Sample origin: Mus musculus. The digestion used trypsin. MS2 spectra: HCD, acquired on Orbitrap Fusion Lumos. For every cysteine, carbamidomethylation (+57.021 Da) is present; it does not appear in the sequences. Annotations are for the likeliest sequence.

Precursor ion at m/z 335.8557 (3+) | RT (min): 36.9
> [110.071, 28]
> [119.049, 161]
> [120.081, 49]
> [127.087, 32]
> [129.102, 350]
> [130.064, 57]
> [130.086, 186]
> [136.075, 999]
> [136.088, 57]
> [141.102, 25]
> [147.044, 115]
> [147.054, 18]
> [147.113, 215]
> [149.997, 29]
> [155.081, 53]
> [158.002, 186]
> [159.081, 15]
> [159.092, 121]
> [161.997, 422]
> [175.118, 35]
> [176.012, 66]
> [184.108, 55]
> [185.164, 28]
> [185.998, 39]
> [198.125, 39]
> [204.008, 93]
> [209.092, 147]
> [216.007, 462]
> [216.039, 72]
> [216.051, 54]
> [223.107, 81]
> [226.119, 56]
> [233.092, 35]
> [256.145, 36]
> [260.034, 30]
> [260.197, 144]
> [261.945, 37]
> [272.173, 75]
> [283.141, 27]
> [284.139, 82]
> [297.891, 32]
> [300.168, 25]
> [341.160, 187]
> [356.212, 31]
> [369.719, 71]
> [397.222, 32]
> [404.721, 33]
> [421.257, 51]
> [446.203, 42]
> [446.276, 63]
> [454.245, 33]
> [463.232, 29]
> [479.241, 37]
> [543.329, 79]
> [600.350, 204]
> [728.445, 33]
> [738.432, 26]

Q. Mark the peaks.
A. 147.113 y1 +K, 260.197 y2 +L, 446.276 y3 +W, 543.329 y4 +P, 600.350 y5 +G, 728.445 y6 +K, 463.232 b4, 129.102 y1-H2O, 130.086 y1-NH3, 356.212 y6-NH3(2+), 446.203 b4-NH3, 300.168 internal NKG, 341.160 internal GPW, 397.222 internal PWL, 454.245 internal GPWL, 136.075 Imm-Y, 159.092 Imm-W

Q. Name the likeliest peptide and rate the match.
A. YNKGPWLK
Reliability: 0.99

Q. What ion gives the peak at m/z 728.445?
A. m/z 728.445: y6, the last 6 residues (KGPWLK), charge 1+.

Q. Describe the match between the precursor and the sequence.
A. The computed m/z is 335.8554; the error is therefore +0.9 ppm.

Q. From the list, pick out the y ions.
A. y1, y2, y3, y4, y5 and y6.

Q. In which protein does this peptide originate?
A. NADH dehydrogenase [ubiquinone] 1 alpha subcomplex subunit 10, mitochondrial (Ndufa10, Q99LC3), residues 278 to 285.